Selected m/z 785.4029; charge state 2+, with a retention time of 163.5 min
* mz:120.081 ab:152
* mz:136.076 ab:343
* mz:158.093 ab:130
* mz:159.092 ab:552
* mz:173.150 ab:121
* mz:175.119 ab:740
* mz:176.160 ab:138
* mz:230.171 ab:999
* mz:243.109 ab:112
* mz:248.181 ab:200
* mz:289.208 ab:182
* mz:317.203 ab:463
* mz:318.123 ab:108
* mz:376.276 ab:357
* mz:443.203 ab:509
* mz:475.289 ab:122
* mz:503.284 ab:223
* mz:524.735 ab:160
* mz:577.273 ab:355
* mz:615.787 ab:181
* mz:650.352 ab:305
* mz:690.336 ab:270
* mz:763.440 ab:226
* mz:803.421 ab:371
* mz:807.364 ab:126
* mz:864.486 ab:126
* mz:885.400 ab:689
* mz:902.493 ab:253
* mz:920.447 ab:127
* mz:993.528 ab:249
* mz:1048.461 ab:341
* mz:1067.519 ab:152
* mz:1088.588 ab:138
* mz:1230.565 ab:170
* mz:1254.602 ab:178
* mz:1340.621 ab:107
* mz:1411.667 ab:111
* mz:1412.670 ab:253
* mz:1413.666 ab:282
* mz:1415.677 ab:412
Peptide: (+229.16)-SWFLTEWSER
Confidence in the match: high
Modifications: a TMT 6/10/11-plex tag on the N-terminus; Precursor error: +5.5 ppm; From protein: Thrombospondin type-1 domain-containing protein 4 (THSD4, Q6ZMP0); Position in protein: 796-805; Organism: Homo sapiens; Order not fixed by the main ion series: W7-E9
Peak identities:
ion	m/z
immonium F	120.081
y1-NH3	158.093
immonium W	159.092
y1	175.119
cleaved tag	230.171
a1	289.208
b1	317.203
a2	475.289
b2	503.284
y4	577.273
b3	650.352
b4	763.440
y6	807.364
b5	864.486
y7	920.447
b6	993.528
y8	1067.519

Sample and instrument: In terms of species, the sample is from Homo sapiens. Experimental condition: material: lung tissue; clinical group: never-smoker lung adenocarcinoma without EGFR or ALK alteration; extract: tryptic peptides, high-pH reversed-phase fraction, global proteome; fraction: 10. The proteins had been digested by trypsin. Acquired on Q Exactive with HCD.